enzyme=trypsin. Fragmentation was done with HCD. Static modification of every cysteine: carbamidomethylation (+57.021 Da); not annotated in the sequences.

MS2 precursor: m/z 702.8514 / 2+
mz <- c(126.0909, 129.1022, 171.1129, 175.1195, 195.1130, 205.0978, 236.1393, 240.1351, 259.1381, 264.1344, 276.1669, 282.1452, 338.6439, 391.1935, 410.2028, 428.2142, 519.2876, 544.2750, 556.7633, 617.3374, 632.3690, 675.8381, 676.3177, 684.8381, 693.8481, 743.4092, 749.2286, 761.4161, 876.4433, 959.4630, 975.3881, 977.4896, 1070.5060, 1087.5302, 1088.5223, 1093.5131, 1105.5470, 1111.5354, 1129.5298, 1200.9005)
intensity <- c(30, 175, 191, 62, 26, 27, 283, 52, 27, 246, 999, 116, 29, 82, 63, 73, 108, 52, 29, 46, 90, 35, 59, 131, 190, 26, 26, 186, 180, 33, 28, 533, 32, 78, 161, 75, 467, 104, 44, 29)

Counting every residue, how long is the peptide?
The peptide is 11 residues long.

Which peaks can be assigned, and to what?
276.1669: y(2)
977.4896: y(8)
1105.5470: y(9)
693.8481: precursor-H2O++
761.4161: y(6)
876.4433: y(7)
1088.5223: y(9)-NH3
282.1452: b(2)-H2O
519.2876: y(4)
1111.5354: b(9)-H2O
632.3690: y(5)
391.1935: y(3)
1087.5302: y(9)-H2O
428.2142: b(3)
410.2028: b(3)-H2O
175.1195: y(1)
544.2750: y(9)-H2O++
1129.5298: b(9)
556.7633: b(9)-NH3++
259.1381: y(2)-NH3
743.4092: y(6)-H2O

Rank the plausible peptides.
[+42.0106]-EKQTDEIKDTR
Conf.: firm, 99%
Also possible: none

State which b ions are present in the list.
b3 and b9.